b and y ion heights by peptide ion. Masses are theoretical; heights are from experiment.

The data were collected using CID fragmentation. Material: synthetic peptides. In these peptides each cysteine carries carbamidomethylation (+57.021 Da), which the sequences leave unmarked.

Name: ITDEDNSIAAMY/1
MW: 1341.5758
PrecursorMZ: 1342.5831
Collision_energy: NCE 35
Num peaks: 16
455.196 1 y4+
459.209 1 b4+
568.280 1 y5+
574.235 6 b5+
655.312 2 y6+
688.278 8 b6+
769.355 4 y7+
775.310 11 b7+
884.382 2 y8+
888.395 27 b8+
959.432 20 b9+
1013.424 39 y9+
1030.469 66 b10+
1128.451 2 y10+
1161.509 100 b11+
1229.499 1 y11+

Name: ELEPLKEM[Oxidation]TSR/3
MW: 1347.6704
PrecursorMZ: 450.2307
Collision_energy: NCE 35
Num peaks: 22
131.579 1 y2++
175.119 1 y1+
182.103 1 y3++
243.134 4 b2+
255.621 1 y4++
262.151 1 y2+
320.142 4 y5++
363.199 3 y3+
372.177 1 b3+
384.189 10 y6++
440.731 4 y7++
469.229 1 b4+
489.258 100 y8++
493.747 1 b8++
510.234 1 y4+
544.271 1 b9++
553.779 8 y9++
610.321 4 y10++
639.277 1 y5+
710.408 1 b6+
767.372 1 y6+
839.451 1 b7+

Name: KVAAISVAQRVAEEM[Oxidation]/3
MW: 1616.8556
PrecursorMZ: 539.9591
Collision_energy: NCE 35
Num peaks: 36
166.053 8 y1+
228.171 1 b2+
242.168 1 b5++
285.684 1 b6++
295.096 15 y2+
299.208 1 b3+
335.218 1 b7++
370.245 1 b4+
370.737 4 b8++
375.676 2 y6++
424.138 25 y3+
439.705 1 y7++
475.224 5 y8++
483.329 4 b5+
495.176 10 y4+
512.817 40 b10++
524.758 2 y9++
562.351 32 b11++
568.274 6 y10++
570.361 3 b6+
594.244 13 y5+
597.870 100 b12++
624.816 2 y11++
660.335 5 y12++
662.391 56 b13++
669.429 5 b7+
695.853 1 y13++
726.912 87 b14++
740.466 2 b8+
745.388 11 y14++
750.345 4 y6+
868.525 1 b9+
878.404 4 y7+
949.441 2 y8+
1048.509 1 y9+
1123.695 1 b11+

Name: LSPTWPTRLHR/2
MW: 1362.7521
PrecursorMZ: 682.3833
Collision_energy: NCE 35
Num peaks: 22
201.123 1 b2+
298.176 1 b3+
312.178 6 y2+
390.235 7 y6++
399.224 2 b4+
425.262 11 y3+
470.256 1 b8++
483.275 14 y7++
581.363 5 y4+
582.325 96 y9++
585.303 5 b5+
595.327 8 b10++
625.841 23 y10++
779.464 24 y6+
783.404 1 b7+
939.505 10 b8+
965.543 5 y7+
1052.589 8 b9+
1066.590 3 y8+
1163.643 3 y9+
1189.648 100 b10+
1250.675 1 y10+

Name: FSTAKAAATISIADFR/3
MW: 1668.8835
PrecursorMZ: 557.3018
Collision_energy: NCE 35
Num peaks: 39
175.119 4 y1+
219.111 1 y3++
235.108 3 b2+
268.147 1 b5++
311.171 5 y5++
322.187 15 y2+
336.155 1 b3+
339.184 1 b7++
354.687 17 y6++
374.703 2 b8++
407.193 2 b4+
411.229 13 y7++
425.227 5 b9++
437.214 29 y3+
461.753 3 y8++
481.769 24 b10++
497.272 5 y9++
508.251 100 y4+
525.285 39 b11++
535.287 24 b5+
568.309 2 y11++
581.827 24 b12++
617.346 32 b13++
621.336 27 y5+
632.356 4 y12++
667.875 4 y13++
674.859 13 b14++
677.362 7 b7+
708.367 61 y6+
718.399 10 y14++
748.393 13 b15++
748.399 13 b8+
821.452 3 y7+
849.446 13 b9+
922.499 1 y8+
962.531 7 b10+
1049.563 4 b11+
1064.573 1 y10+
1263.706 1 y12+

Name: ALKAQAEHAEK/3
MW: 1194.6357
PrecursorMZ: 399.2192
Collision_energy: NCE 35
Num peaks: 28
147.113 5 y1+
157.115 15 b3++
185.128 6 b2+
242.629 5 y4++
256.663 2 b5++
276.155 4 y2+
292.182 1 b6++
313.223 4 b3+
342.669 7 y6++
347.193 8 y3+
384.261 17 b4+
406.698 2 y7++
425.233 8 b8++
442.217 22 y8++
460.751 4 b9++
484.251 32 y4+
506.265 100 y9++
512.319 18 b5+
525.272 27 b10++
562.807 12 y10++
583.356 2 b6+
613.294 2 y5+
684.331 5 y6+
712.399 3 b7+
812.390 1 y7+
849.458 1 b8+
883.427 2 y8+
920.495 1 b9+

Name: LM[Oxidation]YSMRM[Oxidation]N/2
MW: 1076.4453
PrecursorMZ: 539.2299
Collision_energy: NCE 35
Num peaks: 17
261.127 28 b2+
280.096 4 y2+
284.123 2 y4++
399.685 2 b6++
409.170 3 y6++
424.190 15 b3+
436.197 13 y3+
473.203 19 b7++
482.688 16 y7++
511.222 17 b4+
567.238 11 y4+
642.263 2 b5+
654.270 25 y5+
798.364 5 b6+
817.333 100 y6+
945.399 1 b7+
964.369 2 y7+

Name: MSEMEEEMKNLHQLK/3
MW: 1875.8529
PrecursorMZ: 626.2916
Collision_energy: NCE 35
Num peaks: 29
219.080 5 b2+
260.197 3 y2+
263.161 1 y4++
348.122 4 b3+
388.255 4 y3+
479.163 10 b4+
506.292 7 y8++
525.314 16 y4+
563.217 6 b9++
608.205 52 b5+
620.238 28 b10++
635.335 2 y10++
638.398 3 y5+
676.780 5 b11++
699.856 13 y11++
745.310 4 b12++
752.441 2 y6+
765.376 25 y12++
809.339 6 b13++
829.897 34 y13++
866.291 15 b7+
873.413 100 y14++
880.536 3 y7+
997.331 1 b8+
1011.577 5 y8+
1125.426 1 b9+
1239.469 1 b10+
1269.662 1 y10+
1352.553 1 b11+

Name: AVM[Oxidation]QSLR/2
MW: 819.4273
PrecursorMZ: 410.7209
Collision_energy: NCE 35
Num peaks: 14
171.113 16 b2+
175.119 10 y1+
252.150 1 y4++
288.203 13 y2+
318.148 17 b3+
325.668 100 y5++
375.202 31 y6++
375.235 31 y3+
446.207 10 b4+
503.294 30 y4+
533.239 5 b5+
646.323 4 b6+
650.329 63 y5+
749.397 1 y6+

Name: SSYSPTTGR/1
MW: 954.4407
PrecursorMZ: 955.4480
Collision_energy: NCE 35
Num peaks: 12
333.188 20 y3+
338.135 16 b3+
425.167 10 b4+
434.236 6 y4+
522.219 2 b5+
531.289 100 y5+
618.321 56 y6+
623.267 11 b6+
724.315 18 b7+
781.336 49 b8+
781.384 49 y7+
868.416 15 y8+

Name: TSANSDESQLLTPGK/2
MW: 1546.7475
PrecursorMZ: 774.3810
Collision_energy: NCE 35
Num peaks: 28
260.124 1 b3+
301.187 100 y3+
374.167 3 b4+
402.235 92 y4+
422.250 1 y8++
461.199 2 b5+
515.319 13 y5+
544.285 1 y10++
576.226 4 b6+
587.801 1 y11++
628.403 12 y6+
644.823 3 y12++
680.341 11 y13++
705.269 3 b7+
756.461 26 y7+
792.301 1 b8+
843.493 16 y8+
920.359 5 b9+
972.536 13 y9+
1033.443 13 b10+
1087.563 13 y10+
1146.527 67 b11+
1174.595 14 y11+
1247.575 78 b12+
1288.638 9 y12+
1344.628 1 b13+
1359.675 2 y13+
1401.649 2 b14+

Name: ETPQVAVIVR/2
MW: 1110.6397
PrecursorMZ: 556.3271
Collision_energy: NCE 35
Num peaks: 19
175.119 3 y1+
231.098 1 b2+
274.187 6 y2+
328.150 1 b3+
387.271 29 y3+
392.756 1 y7++
441.282 100 y8++
456.209 1 b4+
486.340 12 y4+
491.806 1 y9++
557.377 1 y5+
626.314 1 b6+
656.445 5 y6+
725.383 2 b7+
784.504 1 y7+
838.467 1 b8+
881.557 7 y8+
937.535 1 b9+
982.604 1 y9+

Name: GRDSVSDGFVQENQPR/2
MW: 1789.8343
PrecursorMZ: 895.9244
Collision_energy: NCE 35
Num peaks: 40
272.172 2 y2+
329.157 4 b3+
400.230 1 y3+
416.189 1 b4+
461.207 1 b9++
509.259 1 y8++
510.741 1 b10++
514.273 9 y4+
515.257 2 b5+
537.770 1 y9++
595.283 1 y10++
602.289 1 b6+
638.799 1 y11++
639.291 1 b12++
643.316 3 y5+
688.334 1 y12++
696.313 1 b13++
717.316 80 b7+
731.850 1 y13++
760.342 1 b14++
771.374 5 y6+
774.338 1 b8+
789.363 1 y14++
808.869 1 b15++
867.414 1 y15++
870.443 4 y7+
921.406 2 b9+
1017.511 2 y8+
1020.474 4 b10+
1074.533 100 y9+
1148.533 2 b11+
1189.560 4 y10+
1276.592 7 y11+
1277.576 10 b12+
1375.660 2 y12+
1391.619 2 b13+
1462.692 9 y13+
1519.677 5 b14+
1577.719 3 y14+
1616.730 1 b15+

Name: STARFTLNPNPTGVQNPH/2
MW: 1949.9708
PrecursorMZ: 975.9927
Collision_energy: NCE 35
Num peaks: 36
367.172 3 y3+
416.225 3 b4+
482.236 1 y9++
495.231 6 y4+
551.786 1 b10++
563.294 3 b5+
594.299 4 y5+
644.326 1 y12++
651.321 12 y6+
664.341 6 b6+
679.347 1 b13++
728.881 1 b14++
752.369 4 y7+
777.425 27 b7+
792.910 4 b15++
846.434 6 y15++
849.421 54 y8+
881.953 9 y16++
891.468 100 b8+
898.458 11 b17++
932.477 1 y17++
963.464 5 y9+
988.521 4 b9+
1060.517 69 y10+
1102.564 64 b10+
1174.560 26 y11+
1199.617 5 b11+
1287.644 6 y12+
1300.664 16 b12+
1357.686 6 b13+
1388.692 4 y13+
1456.754 26 b14+
1535.760 4 y14+
1584.813 28 b15+
1698.856 66 b16+
1795.909 1 b17+